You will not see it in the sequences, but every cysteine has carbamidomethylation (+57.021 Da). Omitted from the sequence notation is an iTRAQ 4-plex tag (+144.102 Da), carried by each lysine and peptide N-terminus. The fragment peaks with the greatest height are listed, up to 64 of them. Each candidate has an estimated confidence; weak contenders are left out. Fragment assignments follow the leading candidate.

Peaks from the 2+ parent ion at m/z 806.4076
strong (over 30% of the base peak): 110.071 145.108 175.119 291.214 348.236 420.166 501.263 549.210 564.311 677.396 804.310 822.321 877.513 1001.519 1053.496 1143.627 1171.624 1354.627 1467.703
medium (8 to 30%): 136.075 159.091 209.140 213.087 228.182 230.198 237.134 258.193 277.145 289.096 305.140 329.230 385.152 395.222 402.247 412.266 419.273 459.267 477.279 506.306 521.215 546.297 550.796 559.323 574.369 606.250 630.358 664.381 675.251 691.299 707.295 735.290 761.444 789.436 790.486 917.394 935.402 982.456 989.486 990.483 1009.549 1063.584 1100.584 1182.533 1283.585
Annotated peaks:
| m/z | ion |
|---|---|
| 175.119 | y1 +R |
| 982.456 | y7 |
| 1053.496 | y8 +A |
| 1182.533 | y9 +E |
| 1283.585 | y10 +T |
| 1354.627 | y11 +A |
| 258.193 | b1 +I |
| 329.230 | b2 +A |
| 559.323 | b4 +TE |
| 630.358 | b5 +A |
| 412.266 | b3-H2O |
| 230.198 | a1 |
| 145.108 | cleaved tag |
First choice: IATEACQQMFLR
P(correct): 99%
Modified residues: only the fixed ones
Elemental formula: C66[13C]3H114N19[15N]O20S2
Calculated monoisotopic mass: 1610.8031 Da
Precursor mass error: -1.5 ppm

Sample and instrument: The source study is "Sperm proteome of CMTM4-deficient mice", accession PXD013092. organism=Mus musculus. Sample conditions: material: sperm; itraq mix: Cmtm4 knockout and wild type. enzyme=trypsin. Analysis was carried out on Q Exactive.